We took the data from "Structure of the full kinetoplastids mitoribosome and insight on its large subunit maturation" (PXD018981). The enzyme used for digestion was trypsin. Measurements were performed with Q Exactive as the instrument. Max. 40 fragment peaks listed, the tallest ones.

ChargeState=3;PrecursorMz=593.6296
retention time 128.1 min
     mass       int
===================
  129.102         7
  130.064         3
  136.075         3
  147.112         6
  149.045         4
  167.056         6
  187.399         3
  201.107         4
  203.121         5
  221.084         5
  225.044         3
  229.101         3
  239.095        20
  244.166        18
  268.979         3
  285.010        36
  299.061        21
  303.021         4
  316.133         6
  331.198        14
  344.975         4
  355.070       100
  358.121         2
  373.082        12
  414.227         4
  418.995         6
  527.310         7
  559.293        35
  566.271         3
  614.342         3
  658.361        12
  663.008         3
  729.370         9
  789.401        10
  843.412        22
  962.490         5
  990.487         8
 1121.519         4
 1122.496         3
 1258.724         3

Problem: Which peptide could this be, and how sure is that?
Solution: RWALSDNFMVPMSPK
Conf.: 0.99

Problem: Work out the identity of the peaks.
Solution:
y1-H2O	129.10
y1	147.11
y2	244.17
int PMS	316.13
y3	331.20
b3	414.23
b4	527.31
y5	559.29
b5	614.34
y6	658.36
b6	729.37
y7	789.40
b7	843.41
a8	962.49
b8	990.49
b9	1121.52

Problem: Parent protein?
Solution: Uncharacterized protein (LtaPh_1301300, A0A640KC34, Leishmania tarentolae), residues 232 to 246.

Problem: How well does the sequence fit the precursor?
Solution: Computed m/z 593.6287, giving +1.5 ppm error.

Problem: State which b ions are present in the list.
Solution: b3, b4, b5, b6, b7, b8 and b9.